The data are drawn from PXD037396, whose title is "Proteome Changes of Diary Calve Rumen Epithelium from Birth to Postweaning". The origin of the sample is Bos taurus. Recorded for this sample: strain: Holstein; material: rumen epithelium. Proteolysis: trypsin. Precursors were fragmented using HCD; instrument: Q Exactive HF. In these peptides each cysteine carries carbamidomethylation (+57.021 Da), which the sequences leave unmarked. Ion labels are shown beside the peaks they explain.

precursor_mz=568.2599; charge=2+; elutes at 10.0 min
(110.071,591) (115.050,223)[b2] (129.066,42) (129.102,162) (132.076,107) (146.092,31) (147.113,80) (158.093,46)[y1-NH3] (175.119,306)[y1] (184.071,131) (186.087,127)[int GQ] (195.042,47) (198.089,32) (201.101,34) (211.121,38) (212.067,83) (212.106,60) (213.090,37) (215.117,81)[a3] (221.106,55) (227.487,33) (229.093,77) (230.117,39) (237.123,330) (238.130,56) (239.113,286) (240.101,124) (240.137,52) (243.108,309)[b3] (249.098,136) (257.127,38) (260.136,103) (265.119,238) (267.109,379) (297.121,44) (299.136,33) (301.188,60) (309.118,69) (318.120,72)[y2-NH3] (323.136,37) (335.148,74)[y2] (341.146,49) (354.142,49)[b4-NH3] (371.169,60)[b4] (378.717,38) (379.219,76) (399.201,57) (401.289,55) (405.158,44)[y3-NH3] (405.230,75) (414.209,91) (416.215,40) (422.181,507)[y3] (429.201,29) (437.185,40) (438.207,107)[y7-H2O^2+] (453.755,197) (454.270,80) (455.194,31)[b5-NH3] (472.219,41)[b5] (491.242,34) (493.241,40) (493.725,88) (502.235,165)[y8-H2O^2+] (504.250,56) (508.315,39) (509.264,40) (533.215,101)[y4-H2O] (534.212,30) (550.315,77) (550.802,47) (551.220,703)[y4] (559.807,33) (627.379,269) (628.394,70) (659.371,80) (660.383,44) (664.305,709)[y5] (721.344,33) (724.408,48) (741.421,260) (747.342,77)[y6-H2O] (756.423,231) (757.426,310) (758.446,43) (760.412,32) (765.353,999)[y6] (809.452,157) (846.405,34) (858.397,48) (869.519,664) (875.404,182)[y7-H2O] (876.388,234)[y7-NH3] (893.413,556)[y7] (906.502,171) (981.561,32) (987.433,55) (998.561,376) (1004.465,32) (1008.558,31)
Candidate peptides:
1. GGQQTLESCR, firm, 99%
Modifications: only the fixed ones | Precursor error: -3.1 ppm | Matched intensity: 42% | From protein: Desmocollin-3 (DSC3, Q28060)